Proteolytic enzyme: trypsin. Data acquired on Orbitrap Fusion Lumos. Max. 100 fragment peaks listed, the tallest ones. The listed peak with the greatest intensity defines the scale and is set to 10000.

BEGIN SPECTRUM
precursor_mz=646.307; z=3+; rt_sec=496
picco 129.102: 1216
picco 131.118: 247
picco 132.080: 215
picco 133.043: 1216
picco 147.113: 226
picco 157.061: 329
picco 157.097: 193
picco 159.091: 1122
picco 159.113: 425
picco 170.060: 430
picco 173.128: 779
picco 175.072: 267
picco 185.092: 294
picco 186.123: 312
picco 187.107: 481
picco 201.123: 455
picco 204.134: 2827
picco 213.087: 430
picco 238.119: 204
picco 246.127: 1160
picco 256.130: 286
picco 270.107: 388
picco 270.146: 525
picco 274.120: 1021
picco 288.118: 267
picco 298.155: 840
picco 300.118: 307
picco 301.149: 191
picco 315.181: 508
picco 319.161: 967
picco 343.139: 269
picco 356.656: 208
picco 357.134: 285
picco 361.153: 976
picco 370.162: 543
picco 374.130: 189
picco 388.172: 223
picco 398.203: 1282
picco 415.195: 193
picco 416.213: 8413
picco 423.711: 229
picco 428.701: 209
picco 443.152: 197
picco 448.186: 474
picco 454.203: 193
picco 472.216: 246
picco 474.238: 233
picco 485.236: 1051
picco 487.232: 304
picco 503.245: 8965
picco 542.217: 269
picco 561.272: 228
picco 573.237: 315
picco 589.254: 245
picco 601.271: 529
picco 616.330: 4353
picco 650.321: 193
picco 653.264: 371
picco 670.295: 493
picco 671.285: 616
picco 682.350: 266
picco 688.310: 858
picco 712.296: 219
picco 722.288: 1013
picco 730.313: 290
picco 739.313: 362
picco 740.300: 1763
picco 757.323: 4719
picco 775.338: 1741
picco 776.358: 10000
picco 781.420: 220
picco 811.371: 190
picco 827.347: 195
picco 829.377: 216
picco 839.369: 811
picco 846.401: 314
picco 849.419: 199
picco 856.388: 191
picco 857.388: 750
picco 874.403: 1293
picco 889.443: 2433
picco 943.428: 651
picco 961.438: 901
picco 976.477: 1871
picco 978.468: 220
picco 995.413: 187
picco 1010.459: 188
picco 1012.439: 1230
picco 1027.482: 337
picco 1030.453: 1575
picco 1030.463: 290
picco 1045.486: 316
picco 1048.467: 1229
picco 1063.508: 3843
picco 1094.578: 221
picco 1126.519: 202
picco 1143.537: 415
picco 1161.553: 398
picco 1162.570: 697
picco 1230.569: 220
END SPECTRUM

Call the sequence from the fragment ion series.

Precursor m/z = 646.307, charge = 3+, neutral mass = 1935.899 Da.

The y ladder begins at 19.018 (water plus a proton) and is read from the C-terminus:
y1 147.113: +128.095 = K
y2 204.134: +57.021 = G
y3 319.161: +115.027 = D
y4 416.213: +97.052 = P
y5 503.245: +87.032 = S
y6 616.330: +113.085 = L/I
y7 776.358: +160.028 = C(+57.02)
y8 889.443: +113.085 = L/I
y9 976.477: +87.034 = S
y10 1063.508: +87.031 = S
y11 1162.570: +99.062 = V
Delta mass, final y ion to intact peptide (MH+): 774.34 = a gap that this step does not resolve

b ions: N-terminus first, starting mass one proton (1.007):
b2 315.181: +314.174 = possibly K + W
b4 487.232: +172.051 = possibly D + G
b5 601.271: +114.039 = N
b6 688.310: +87.039 = S
b7 775.338: +87.028 = S
b8 874.403: +99.065 = V
b9 961.438: +87.035 = S
b10 1048.467: +87.029 = S
b11 1161.553: +113.086 = L/I

Sequence with mass gaps: [gap 314.174][gap 172.051]NSSVSSLC[+57.0215]LSPDGK. L stands for leucine or isoleucine, which have the same mass.

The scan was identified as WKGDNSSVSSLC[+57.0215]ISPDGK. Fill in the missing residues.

WK weighs 314.174, for the gap of 314.174.
GD weighs 172.048, for the gap of 172.051.
Peptide mass: 1935.900 Da (calculated).

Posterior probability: 99%
Interpreted peaks:
y1 +K 147.113
y2 +G 204.134
y3 +D 319.161
y4 +P 416.213
y5 +S 503.245
y6 +I 616.330
y7 +C[+57.0215] 776.358
y8 +L 889.443
y9 +S 976.477
y10 +S 1063.508
y11 +V 1162.570
b2 +WK 315.181
b4 +GD 487.232
b5 +N 601.271
b6 +S 688.310
b7 +S 775.338
b7^2 388.172
b8 +V 874.403
b9 +S 961.438
b10 +S 1048.467
b11 +L 1161.553
y1-H2O 129.102
y2-H2O 186.123
y2-NH3 187.107
y3-H2O 301.149
y4-H2O 398.203
y5-H2O 485.236
b2-NH3 298.155
b6-H2O 670.295
b7-H2O 757.323
b8-H2O 856.388
b8-H2O^2 428.701
b9-H2O 943.428
b9-H2O^2 472.216
b10-H2O 1030.463
b11-H2O 1143.537
internal SS-H2O 157.061
internal SP-CO 157.097
internal SL-CO 173.128
internal SS 175.072
internal SP 185.092
internal SL 201.123
internal PD 213.087
internal LC[+57.0215]-CO 246.127
internal PDG 270.107
internal LC[+57.0215] 274.120
internal SPD 300.118
internal SLC[+57.0215] 361.153
internal GDNS 374.130
internal KGDN 415.195
internal SSLC[+57.0215] 448.186
internal SLC[+57.0215]I 474.238
C(cam) immonium 133.043
W immonium 159.091